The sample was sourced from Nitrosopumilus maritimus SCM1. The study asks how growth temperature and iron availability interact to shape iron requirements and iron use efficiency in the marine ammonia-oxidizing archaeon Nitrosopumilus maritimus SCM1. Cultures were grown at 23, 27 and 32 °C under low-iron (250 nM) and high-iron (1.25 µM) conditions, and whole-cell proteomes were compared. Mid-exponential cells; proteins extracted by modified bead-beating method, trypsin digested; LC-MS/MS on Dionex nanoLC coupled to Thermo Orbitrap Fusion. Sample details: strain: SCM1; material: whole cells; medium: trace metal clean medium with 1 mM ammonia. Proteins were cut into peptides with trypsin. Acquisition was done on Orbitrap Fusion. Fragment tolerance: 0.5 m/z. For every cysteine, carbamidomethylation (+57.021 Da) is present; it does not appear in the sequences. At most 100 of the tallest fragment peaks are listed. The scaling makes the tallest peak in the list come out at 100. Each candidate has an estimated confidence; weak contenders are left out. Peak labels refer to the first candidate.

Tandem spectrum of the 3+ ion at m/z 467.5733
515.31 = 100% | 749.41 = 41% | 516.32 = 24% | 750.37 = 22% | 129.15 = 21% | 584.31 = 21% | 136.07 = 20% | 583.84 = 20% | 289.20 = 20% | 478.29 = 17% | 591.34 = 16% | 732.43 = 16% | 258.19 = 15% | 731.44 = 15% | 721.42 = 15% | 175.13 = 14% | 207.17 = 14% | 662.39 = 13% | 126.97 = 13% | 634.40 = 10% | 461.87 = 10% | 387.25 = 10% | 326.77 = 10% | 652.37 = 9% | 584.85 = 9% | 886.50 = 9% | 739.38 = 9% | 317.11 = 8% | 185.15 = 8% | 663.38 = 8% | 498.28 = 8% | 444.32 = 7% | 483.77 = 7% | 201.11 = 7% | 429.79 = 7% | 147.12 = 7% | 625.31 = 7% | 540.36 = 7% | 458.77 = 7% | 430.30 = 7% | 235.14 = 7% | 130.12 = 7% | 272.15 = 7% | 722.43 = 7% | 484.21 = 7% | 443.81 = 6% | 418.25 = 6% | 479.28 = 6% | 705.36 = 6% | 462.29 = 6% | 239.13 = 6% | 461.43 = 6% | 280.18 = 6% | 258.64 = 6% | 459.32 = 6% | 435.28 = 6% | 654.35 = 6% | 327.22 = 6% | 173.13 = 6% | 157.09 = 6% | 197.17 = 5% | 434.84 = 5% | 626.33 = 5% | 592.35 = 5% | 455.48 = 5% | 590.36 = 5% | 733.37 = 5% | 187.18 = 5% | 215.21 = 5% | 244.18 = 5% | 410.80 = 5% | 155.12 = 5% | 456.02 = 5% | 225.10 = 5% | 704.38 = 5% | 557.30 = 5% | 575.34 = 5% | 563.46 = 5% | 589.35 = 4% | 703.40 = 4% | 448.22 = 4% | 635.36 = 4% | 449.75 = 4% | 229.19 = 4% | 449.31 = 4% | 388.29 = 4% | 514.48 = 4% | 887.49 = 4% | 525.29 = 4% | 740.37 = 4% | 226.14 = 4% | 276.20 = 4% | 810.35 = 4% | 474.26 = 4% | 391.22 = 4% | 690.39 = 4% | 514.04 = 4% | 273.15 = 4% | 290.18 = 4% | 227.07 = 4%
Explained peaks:
- 175.13: y1 +R
- 289.20: y2 +N
- 418.25: y3 +E
- 515.31: y4 +P
- 258.19: y4^2
- 652.37: y5 +H
- 326.77: y5^2
- 739.38: y6 +S
- 810.35: y7 +A
- 391.22: b3 +RAY
- 478.29: b4 +S
- 591.34: b5 +I
- 662.39: b6 +A
- 749.41: b7 +S
- 886.50: b8 +H
- 498.28: y4-NH3
- 731.44: b7-H2O
- 732.43: b7-NH3
- 129.15: a1
- 634.40: y5-H2O or a6
- 461.87: p-H2O^3
- 136.07: imm Y
- 479.28: b4+i
- 516.32: y4+i
- 592.35: b5+i
- 733.37: b7-NH3+i
- 740.37: y6+i
- 750.37: b7+i
- 887.49: b8+i
Candidates:
1. RAYSIASHPENR - high, 99%
Mods: none
Molecular formula: C59H93N21O19
Calculated monoisotopic mass: 1399.6957 Da
Intensity explained: 50%
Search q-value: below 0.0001
Protein match: ferredoxin--NADP(+) reductase (Nmar_0253, A9A321)
Observed mass: 1399.698 Da
Order not shown by the fragments: R1-Y3